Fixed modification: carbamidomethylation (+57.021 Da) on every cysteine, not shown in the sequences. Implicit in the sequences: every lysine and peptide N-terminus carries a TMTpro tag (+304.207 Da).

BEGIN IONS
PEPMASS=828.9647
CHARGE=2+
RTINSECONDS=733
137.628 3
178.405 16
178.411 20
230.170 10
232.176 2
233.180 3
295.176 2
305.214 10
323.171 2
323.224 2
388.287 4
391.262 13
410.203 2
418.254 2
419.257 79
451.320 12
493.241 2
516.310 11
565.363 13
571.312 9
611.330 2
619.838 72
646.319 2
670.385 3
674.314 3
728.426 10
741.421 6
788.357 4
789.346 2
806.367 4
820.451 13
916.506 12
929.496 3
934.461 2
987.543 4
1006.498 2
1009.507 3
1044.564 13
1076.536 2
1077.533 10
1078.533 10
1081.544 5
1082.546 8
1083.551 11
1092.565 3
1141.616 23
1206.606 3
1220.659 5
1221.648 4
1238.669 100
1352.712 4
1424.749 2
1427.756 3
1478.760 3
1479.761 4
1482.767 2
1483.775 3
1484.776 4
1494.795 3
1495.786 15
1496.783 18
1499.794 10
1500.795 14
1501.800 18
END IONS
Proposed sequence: NPPGASTYNK
Match confidence: 0.99
Runners-up: none found
Modifications: only the fixed ones
Calculated mass: 1655.9128 Da
Intensity explained: 64%
Taxon: Homo sapiens
Measured neutral mass: 1655.915 Da
Order not shown by the fragments: S6-T7
Ions assigned: {"y1+": 451.320, "y2+": 565.363, "y3+": 728.426, "y5+": 916.506, "y6+": 987.543, "y7+": 1044.564, "y8+": 1141.616, "y8++": 571.312, "y9+": 1238.669, "y9++": 619.838, "b1+": 419.257, "b2+": 516.310, "b4+": 670.385, "b5+": 741.421, "b7+": 929.496, "b8+": 1092.565, "b9+": 1206.606, "y9-H2O+": 1220.659, "y9-NH3+": 1221.648, "y9-NH3++": 611.330, "a1+": 391.262, "prec-NH3++": 820.451, "internal PPGA": 323.171, "internal PPGAS": 410.203, "tag ion": 305.214}

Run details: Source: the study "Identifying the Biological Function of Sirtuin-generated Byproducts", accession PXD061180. Material from Homo sapiens was analysed. Recorded for this sample: strain: HCT116; material: cell lysate; extract: soluble fraction after 48-58 °C heat gradient; multiplexed treatments: water control, O-acetyl-ADP-ribose, ADP-ribose, nicotinamide, NAD, AMP (1 mM each). Enzyme: trypsin. MS/MS on Orbitrap Fusion Lumos, fragmentation by HCD.